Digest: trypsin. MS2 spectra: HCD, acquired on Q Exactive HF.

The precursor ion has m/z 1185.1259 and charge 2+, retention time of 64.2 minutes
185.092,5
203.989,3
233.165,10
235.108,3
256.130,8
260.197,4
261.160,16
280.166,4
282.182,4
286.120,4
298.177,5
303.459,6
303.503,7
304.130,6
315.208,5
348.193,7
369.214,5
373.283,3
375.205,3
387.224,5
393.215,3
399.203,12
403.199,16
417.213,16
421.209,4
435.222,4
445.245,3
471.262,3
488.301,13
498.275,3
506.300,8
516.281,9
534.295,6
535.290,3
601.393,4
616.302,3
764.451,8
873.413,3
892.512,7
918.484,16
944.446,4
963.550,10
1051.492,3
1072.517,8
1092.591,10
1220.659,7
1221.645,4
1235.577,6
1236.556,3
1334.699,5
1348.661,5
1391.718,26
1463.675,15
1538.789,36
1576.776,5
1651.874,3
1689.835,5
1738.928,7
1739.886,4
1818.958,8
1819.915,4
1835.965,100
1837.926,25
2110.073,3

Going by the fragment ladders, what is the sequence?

Precursor m/z = 1185.1259, charge = 2+, neutral mass = 2368.237 Da.

Series: y; read from: C-terminus; start: water plus a proton (19.018):
y2 260.197: +241.179 = a gap, perhaps K + L/I
y3 373.283: +113.086 = L/I
y4 488.301: +115.018 = D
y5 601.393: +113.092 = L/I
y6 764.451: +163.058 = Y
y7 892.512: +128.061 = Q
y8 963.550: +71.038 = A
y9 1092.591: +129.041 = E
y10 1220.659: +128.068 = Q
y11 1334.699: +114.040 = N
y12 1391.718: +57.019 = G
y13 1538.789: +147.071 = F
y14 1651.874: +113.085 = L/I
y16 1835.965: +184.091 = a gap, perhaps P + S
Subtract the last y ion from the whole peptide (MH+): 533.28 = an unassigned stretch

b ladder as read from the N-terminus, with a proton (1.007) as the base:
b2 261.160: +260.153 = a gap, perhaps F + L/I
b3 348.193: +87.033 = S
b4 435.222: +87.029 = S
b5 534.295: +99.073 = V

Reading, N- to C-terminus: {260.153}SSV{184.091}LFGNQEAQYLDL{241.179} (unresolved stretches are given as masses). Any L could be I.

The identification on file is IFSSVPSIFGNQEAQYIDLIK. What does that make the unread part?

IF accounts for the 260.153 gap (calc. 260.152).
PS accounts for the 184.091 gap (calc. 184.085).
IK accounts for the 241.179 gap (calc. 241.179).
Total: 2368.231 Da calculated, 2368.237 Da from the precursor.

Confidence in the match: very high
Fragment ions: int PS at 185.092, a2 at 233.165, int FS at 235.108, y2 at 260.197, b2 at 261.160, int PSI-H2O at 280.166, int PSI at 298.177, b3 at 348.193, y3 at 373.283, b4-H2O at 417.213, int FSSV at 421.209, b4 at 435.222, int PSIF at 445.245, y4 at 488.301, a5 at 506.300, b5-H2O at 516.281, b5 at 534.295, y5 at 601.393, y6 at 764.451, y7 at 892.512, y16^2+ at 918.484, y8 at 963.550, y9 at 1092.591, y10 at 1220.659, y11 at 1334.699, y12 at 1391.718, y13 at 1538.789, y14 at 1651.874, y15 at 1738.928, y16-NH3 at 1818.958, y16 at 1835.965, b19 at 2110.073